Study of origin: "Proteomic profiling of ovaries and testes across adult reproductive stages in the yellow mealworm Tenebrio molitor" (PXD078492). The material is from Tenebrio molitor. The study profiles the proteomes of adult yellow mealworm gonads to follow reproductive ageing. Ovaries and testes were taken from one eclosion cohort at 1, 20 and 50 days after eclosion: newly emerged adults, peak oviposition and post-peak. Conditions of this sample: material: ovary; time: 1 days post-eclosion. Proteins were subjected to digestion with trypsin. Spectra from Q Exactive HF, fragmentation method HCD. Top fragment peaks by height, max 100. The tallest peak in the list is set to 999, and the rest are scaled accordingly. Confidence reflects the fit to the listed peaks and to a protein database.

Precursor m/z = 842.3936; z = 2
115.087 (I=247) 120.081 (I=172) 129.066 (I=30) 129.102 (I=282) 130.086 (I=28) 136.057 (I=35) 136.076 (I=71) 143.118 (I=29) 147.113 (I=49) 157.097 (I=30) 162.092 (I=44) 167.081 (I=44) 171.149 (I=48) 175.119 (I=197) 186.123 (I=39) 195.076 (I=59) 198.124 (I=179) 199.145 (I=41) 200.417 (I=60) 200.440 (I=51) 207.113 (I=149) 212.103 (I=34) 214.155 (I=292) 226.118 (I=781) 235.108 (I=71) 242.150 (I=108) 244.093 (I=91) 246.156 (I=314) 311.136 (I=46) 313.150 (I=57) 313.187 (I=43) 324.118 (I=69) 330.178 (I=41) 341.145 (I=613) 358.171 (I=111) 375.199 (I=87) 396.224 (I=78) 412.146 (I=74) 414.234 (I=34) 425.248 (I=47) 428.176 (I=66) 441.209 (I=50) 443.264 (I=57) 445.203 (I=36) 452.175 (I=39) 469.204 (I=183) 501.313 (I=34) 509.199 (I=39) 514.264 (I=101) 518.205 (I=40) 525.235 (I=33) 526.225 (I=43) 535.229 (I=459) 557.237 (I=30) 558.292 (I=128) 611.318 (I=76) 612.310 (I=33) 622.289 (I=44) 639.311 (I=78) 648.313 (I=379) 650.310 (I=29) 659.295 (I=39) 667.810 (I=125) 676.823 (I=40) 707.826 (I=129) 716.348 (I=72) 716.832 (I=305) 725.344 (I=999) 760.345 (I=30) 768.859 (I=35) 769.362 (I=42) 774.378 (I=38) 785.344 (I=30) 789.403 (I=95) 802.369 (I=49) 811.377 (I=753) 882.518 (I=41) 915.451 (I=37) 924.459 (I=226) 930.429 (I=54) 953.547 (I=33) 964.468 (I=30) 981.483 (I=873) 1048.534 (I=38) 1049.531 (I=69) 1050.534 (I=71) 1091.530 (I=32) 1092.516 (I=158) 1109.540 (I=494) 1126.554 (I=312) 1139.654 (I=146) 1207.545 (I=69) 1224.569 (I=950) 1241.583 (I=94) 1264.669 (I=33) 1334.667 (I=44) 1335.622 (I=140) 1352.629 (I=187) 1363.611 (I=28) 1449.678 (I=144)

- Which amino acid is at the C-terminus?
  Arginine, i.e. R.

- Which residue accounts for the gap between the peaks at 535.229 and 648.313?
  The gap amounts to 113.084; the matching residue is leucine or isoleucine (L/I) at residue mass 113.084.

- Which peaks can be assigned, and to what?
  y1 at 175.119, y2 at 246.156, y3 at 375.199, y4 at 535.229, y5 at 648.313, y6 at 811.377, y7 at 924.459, y8 at 981.483, y9 at 1109.540, y10 at 1224.569, y11 at 1352.629, y11^2 at 676.823, y12 at 1449.678, y12^2 at 725.344, y13^2 at 768.859, b2 at 235.108, y3-NH3 at 358.171, y4-NH3 at 518.205, y9-H2O at 1091.530, y9-NH3 at 1092.516, y10-NH3 at 1207.545, y11-H2O^2 at 667.810, y12-NH3^2 at 716.832, y13-NH3^2 at 760.345, b5-H2O at 557.237, a2 at 207.113, int(PQ-CO) at 198.124, int(PQ) at 226.118, int(QD) at 244.093, int(SPQ) at 313.150, int(PQD) at 341.145, int(SPQD) at 428.176, int(PQDQ) at 469.204, int(PQDQG) at 526.225, int(PQDQGL) at 639.311, Imm-F at 120.081, Imm-Y at 136.076, y13^2 isotope at 769.362

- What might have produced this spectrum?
  FSPQDQGLYIC[+57.0215]EAR, 99%

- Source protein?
  Basement membrane-specific heparan sulfate proteoglycan core protein (GEV33_012193, A0A8J6HA11), residues 2497 to 2510.